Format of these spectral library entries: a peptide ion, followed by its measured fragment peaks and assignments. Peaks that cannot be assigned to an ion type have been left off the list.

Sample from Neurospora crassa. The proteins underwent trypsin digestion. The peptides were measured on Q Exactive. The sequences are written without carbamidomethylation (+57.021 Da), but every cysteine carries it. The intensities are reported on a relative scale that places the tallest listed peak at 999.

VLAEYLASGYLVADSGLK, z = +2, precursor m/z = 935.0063
129.103 276 y1-H2O
130.087 132 y1-NH3
136.076 999 Imm-Y
147.113 233 y1
157.134 92 internal-LA-CO
185.130 245 internal-LA
185.165 660 a2
201.088 352 internal-AE
213.161 931 b2
249.160 193 internal-YL-CO
277.155 257 internal-YL
284.198 441 b3
293.114 160 internal-EY
308.126 140 internal-SGY
314.172 239 internal-LAE
317.219 99 y3
334.178 89 internal-GYL
364.151 415 internal-AEY
376.226 101 internal-YLV
404.253 622 y4
413.242 138 b4
421.210 116 internal-SGYL
477.234 256 internal-LAEY
519.280 336 y5
576.306 104 b5
590.317 579 y6
689.388 331 b6
802.470 195 y8
965.535 86 y9
1022.554 282 y10
1109.588 392 y11
1180.625 377 b11
1293.714 166 y13
P(correct): 0.99